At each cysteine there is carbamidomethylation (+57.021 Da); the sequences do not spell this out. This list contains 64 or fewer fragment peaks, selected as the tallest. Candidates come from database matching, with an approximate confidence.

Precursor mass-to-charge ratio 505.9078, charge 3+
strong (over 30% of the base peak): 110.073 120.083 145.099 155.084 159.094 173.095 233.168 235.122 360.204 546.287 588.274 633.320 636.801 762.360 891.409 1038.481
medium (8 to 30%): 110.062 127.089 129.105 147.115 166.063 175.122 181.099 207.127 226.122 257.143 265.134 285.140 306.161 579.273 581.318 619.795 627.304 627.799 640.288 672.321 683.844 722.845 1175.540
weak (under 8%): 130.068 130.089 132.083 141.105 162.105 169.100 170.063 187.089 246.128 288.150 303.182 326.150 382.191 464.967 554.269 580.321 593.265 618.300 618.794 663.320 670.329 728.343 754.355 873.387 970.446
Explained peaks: 175.122 = y(1) +R | 303.182 = y(2) +Q | 360.204 = y(3) +G | 546.287 = y(4) +W | 633.320 = y(5) +S | 762.360 = y(6) +E | 891.409 = y(7) +E | 1038.481 = y(8) +F | 1175.540 = y(9) +H | 588.274 = y(9)++ | 636.801 = y(10)++ +P | 672.321 = y(11)++ +A | 722.845 = y(12)++ +T | 173.095 = b(2) +AT | 970.446 = b(9) | 265.134 = y(4)-NH3++ | 579.273 = y(9)-H2O++ | 627.799 = y(10)-H2O++ | 663.320 = y(11)-H2O++ | 155.084 = b(2)-H2O | 226.122 = b(3)-H2O | 145.099 = a(2) | 141.105 = int. AP-CO | 169.100 = int. AP | 207.127 = int. PH-CO | 235.122 = int. PH | 257.143 = int. HF-CO | 285.140 = int. HF | 306.161 = int. APH | 382.191 = int. PHF | 110.073 = immonium H | 120.083 = immonium F | 159.094 = immonium W
Top candidate: ATAPHFEESWGQR
Conf.: firm
Molecular formula: C67H94N20O21; Error: +7.5 ppm; Intensity explained: 82%; Bonds covered: 12 of 12; Protein: Sterile alpha motif domain-containing protein 7 (SAMD7, Q7Z3H4); Organism: Homo sapiens; Observed mass: 1514.702 Da; Stretches of unproven order: none

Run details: Source organism: Homo sapiens. MS/MS fragmentation: HCD.